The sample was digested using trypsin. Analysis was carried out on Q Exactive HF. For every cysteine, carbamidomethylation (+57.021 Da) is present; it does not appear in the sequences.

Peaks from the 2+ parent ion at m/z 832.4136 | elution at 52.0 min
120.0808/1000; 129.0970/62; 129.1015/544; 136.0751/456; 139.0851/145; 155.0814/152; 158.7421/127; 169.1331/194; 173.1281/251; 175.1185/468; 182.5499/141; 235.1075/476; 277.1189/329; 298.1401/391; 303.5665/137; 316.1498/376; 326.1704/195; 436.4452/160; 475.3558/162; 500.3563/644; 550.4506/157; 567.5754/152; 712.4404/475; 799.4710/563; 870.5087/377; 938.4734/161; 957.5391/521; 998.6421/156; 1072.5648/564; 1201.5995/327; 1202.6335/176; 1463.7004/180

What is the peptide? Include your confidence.
LSDFEDSASPDLLVR (very strong, 99%)

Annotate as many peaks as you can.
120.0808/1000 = immonium F; 129.0970/62 = ?; 129.1015/544 = ?; 136.0751/456 = ?; 139.0851/145 = ?; 155.0814/152 = ?; 158.7421/127 = ?; 169.1331/194 = ?; 173.1281/251 = a2; 175.1185/468 = y1; 182.5499/141 = ?; 235.1075/476 = ?; 277.1189/329 = internal-FE; 298.1401/391 = b3-H2O; 303.5665/137 = ?; 316.1498/376 = b3; 326.1704/195 = internal-PDL; 436.4452/160 = ?; 475.3558/162 = ?; 500.3563/644 = y4; 550.4506/157 = ?; 567.5754/152 = ?; 712.4404/475 = y6; 799.4710/563 = y7; 870.5087/377 = y8; 938.4734/161 = ?; 957.5391/521 = y9; 998.6421/156 = ?; 1072.5648/564 = y10; 1201.5995/327 = y11; 1202.6335/176 = ?; 1463.7004/180 = y13

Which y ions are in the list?
y1, y4, y6, y7, y8, y9, y10, y11 and y13.

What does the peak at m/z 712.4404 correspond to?
m/z 712.4404 is labelled y6, which refers to the last 6 residues (PDLLVR), charge 1+.